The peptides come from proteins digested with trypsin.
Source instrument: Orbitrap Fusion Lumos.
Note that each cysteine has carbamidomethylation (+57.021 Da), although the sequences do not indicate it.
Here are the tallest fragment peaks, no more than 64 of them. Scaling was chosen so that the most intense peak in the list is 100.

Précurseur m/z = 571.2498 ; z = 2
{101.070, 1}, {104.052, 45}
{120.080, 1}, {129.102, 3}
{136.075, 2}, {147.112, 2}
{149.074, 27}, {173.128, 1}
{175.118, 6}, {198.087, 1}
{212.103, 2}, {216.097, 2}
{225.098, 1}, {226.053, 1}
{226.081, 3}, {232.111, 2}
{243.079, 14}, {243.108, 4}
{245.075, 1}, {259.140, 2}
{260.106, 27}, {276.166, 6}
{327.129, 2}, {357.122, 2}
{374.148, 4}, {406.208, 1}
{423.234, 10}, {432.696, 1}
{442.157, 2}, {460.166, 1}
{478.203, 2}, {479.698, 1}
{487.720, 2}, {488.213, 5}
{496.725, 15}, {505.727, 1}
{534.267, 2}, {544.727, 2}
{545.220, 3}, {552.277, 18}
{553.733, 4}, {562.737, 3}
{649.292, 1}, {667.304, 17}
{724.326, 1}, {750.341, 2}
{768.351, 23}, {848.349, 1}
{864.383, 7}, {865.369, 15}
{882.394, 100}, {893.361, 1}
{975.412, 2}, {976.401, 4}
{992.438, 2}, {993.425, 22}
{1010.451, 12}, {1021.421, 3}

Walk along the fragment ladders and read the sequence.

The precursor has m/z 571.2498 and charge 2+, which gives a neutral mass of 1140.485 Da.

y series | from C-terminus | start H2O + H+ (19.018):
y1 175.118: +156.100 = R
y2 276.166: +101.048 = T
y3 423.234: +147.068 = F
y4 552.277: +129.043 = E
y5 667.304: +115.027 = D
y6 768.351: +101.047 = T
y7 882.394: +114.043 = N
y8 1010.451: +128.057 = Q
Step from the final y ion to the whole peptide (MH+): 131.04 = M

b ladder, starting at 1.007 for a proton, read from the N-terminus:
b2 260.106: +259.099 = tentatively C(+57.02) + V, or M + Q, order unknown
b3 374.148: +114.042 = N

The match is MQNTDEFTR (calculated mass 1140.487 Da).

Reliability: high
Annotation:
imm Q 101.070
imm M 104.052
imm F 120.080
y1 175.118
internal-NT-H2O 198.087
internal-NT 216.097
a2 232.111
b2-NH3 243.079
internal-QN 243.108
internal-DE 245.075
y2-NH3 259.140
b2 260.106
y2 276.166
b3-NH3 357.122
b3 374.148
y3-NH3 406.208
y3 423.234
y7-H2O^2 432.696
internal-NTDE 460.166
y8-H2O^2 496.725
y8^2 505.727
y4-H2O 534.267
y4 552.277
p-NH3^2 562.737
y5-H2O 649.292
y5 667.304
y6-H2O 750.341
y6 768.351
y7-H2O 864.383
y7-NH3 865.369
y7 882.394
y8-H2O 992.438
y8-NH3 993.425
y8 1010.451